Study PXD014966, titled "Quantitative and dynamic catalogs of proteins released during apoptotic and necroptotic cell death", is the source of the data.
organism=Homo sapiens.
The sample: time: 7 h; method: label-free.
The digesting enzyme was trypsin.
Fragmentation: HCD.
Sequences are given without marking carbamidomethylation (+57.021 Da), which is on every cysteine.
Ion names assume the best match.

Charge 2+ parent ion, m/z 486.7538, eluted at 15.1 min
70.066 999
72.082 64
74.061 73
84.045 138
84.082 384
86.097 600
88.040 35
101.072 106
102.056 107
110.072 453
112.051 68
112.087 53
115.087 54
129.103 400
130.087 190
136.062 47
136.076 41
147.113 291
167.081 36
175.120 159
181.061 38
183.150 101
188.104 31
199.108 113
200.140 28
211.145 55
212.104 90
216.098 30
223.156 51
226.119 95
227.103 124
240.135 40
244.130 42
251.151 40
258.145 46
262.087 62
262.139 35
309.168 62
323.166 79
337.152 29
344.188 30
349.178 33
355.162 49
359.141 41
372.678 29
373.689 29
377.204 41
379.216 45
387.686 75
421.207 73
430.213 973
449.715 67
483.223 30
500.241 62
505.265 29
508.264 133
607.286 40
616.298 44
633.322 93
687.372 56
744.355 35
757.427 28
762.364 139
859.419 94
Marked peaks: immonium P = 70.07, y7²⁺ = 430.21, immonium L/I = 86.10, y1-H2O = 129.10, immonium K-NH3 = 84.08, y1 = 147.11, y1-NH3 = 130.09, y6 = 762.36, immonium E-H2O = 84.05, int(PE) = 227.10, int(PE-CO) = 199.11, immonium E = 102.06, immonium Q = 101.07, a2 = 183.15, y7 = 859.42, y5 = 633.32, y7-H2O²⁺ = 421.21, immonium T = 74.06, b2 = 211.15, int(PEQ) = 355.16, y2-H2O = 258.15, y5-NH3 = 616.30, y4-H2O²⁺ = 244.13, y3 = 377.20, y6-H2O = 744.36, int(PEQQ) = 483.22, y4 = 505.27, int(PEQ-H2O) = 337.15, y6-H2O²⁺ = 372.68
Candidates:
- LPEQQTEK (confidence 0.99)
Monoisotopic mass: 971.4924 Da
Backbone bonds with an ion: 6 of 7
Organism: Homo sapiens
Neutral mass: 971.493 Da
Stretches of unproven order: T6-E7